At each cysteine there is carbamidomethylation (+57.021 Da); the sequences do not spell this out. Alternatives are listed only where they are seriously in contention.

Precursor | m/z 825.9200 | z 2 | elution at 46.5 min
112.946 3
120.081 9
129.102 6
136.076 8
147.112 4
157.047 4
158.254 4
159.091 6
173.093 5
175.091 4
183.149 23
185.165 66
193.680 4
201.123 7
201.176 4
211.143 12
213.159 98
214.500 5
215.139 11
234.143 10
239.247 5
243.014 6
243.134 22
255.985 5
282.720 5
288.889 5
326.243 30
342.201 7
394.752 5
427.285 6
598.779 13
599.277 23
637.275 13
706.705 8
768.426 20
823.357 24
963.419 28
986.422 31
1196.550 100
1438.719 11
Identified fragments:
  147.112 y1
  234.143 y2
  637.275 y6
  823.357 y7
  986.422 y8
  1196.550 y10
  598.779 y10^2
  213.159 b2
  326.243 b3
  129.102 y1-18
  185.165 a2
  183.149 int. PI-28
  211.143 int. PI
  215.139 int. LE-28
  243.134 int. LE
  342.201 int. VLE
  136.076 imm. Y
  159.091 imm. W
Leading candidate: IVLEPIYWN[Deamidated]SSNSK (55%) or IVLEPIYWNSSN[Deamidated]SK (40%)
Same sequence; the site is what is uncertain.
Species: Homo sapiens
Measured neutral mass: 1649.825 Da

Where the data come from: This one is from Homo sapiens. Note that fragmentation was by HCD.